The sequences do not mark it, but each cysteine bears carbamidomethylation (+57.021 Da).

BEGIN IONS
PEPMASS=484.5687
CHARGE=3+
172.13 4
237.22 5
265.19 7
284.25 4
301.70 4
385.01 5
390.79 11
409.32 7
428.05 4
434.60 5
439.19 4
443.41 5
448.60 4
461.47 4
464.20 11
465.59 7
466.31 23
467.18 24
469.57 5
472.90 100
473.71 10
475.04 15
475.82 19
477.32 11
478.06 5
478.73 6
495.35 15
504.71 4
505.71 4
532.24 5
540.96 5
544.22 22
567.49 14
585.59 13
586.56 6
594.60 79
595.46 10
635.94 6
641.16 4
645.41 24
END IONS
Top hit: YTTPHDGLSAYAR - 0.90
Elemental formula: C64H94N18O21; Precursor mass error: +0.1 ppm; Backbone bonds with an ion: 5 of 12; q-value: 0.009; Observed mass: 1450.684 Da
Annotated peaks: 237.22 a2; 265.19 b2; 409.32 y3; 443.41 b8^2; 495.35 y9^2; 544.22 y10^2; 567.49 y5; 585.59 y11-H2O^2; 594.60 y11^2

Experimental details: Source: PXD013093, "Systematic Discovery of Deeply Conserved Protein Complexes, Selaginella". The biological source of the sample is Selaginella moellendorffii. Experimental condition: run type: fraction series; material: green tissue; extract: native protein extract, size exclusion chromatography; fraction: SEC fraction 33. Digestion of the proteins employed trypsin. The peptides were measured on Orbitrap Fusion Lumos. Expect fragment mass errors of up to 0.5 m/z.